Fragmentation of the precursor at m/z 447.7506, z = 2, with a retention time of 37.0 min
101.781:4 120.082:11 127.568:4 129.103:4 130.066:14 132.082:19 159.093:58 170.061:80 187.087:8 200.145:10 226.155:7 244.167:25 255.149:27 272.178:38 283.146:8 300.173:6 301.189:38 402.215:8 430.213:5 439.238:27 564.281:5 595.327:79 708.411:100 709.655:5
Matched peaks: 708.411 is y6 | 595.327 is y5 | 159.093 is Imm-W | 272.178 is a2 | 301.189 is y3 | 439.238 is p-NH3²⁺ | 244.167 is y2 | 120.082 is Imm-F | 226.155 is y2-H2O | 300.173 is b2 | 129.103 is y1-H2O
Likeliest peptide: WLFFGPK, firm, 99%
PTMs: none
Molecular formula: C48H63N9O8
Calculated mass: 893.4800 Da
Mass error: +7.5 ppm
Explained intensity: 67%
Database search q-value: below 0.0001
Protein match: Cell shape-determining protein MreB (mreB, A0A8S0W6C3)
Species: Acididesulfobacillus acetoxydans
Measured neutral mass: 893.487 Da
Residues whose order the peaks leave open: P6-K7

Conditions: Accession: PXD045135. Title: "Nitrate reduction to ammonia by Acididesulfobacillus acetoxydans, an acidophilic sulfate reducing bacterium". Species of origin: Acididesulfobacillus acetoxydans. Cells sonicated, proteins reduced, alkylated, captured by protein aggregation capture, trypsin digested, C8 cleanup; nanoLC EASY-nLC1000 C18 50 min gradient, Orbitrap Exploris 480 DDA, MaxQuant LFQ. Sample conditions: strain: DSM 29876; material: cells; medium: anoxic basal medium with glycerol and yeast extract; time: mid-exponential phase; treatment: nitrate as electron acceptor (20 mM nitrate). Proteins were subjected to digestion with trypsin. The instrument was Orbitrap Exploris 480, and the fragmentation method was HCD.